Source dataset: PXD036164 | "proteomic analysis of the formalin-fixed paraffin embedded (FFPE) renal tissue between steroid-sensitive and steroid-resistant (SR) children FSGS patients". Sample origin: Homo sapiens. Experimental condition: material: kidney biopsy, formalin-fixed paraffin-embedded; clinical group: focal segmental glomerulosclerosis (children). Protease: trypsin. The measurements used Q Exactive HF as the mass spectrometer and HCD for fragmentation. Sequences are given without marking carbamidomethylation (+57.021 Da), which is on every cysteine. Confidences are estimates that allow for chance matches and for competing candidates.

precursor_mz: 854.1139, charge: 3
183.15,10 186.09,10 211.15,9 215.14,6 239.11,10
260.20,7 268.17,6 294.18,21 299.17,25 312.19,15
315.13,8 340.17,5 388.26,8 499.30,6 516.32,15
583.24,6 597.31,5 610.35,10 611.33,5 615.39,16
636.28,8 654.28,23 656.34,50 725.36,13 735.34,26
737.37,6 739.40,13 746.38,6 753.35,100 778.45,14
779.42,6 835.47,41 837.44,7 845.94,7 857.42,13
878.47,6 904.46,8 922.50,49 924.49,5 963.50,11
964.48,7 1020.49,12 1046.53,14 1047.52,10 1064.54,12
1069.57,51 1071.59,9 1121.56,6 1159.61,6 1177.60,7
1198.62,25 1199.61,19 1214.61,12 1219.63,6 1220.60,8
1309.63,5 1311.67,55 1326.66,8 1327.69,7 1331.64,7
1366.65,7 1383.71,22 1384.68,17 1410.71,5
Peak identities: no assignments
Assignment: unassigned
Observed mass: 2559.320 Da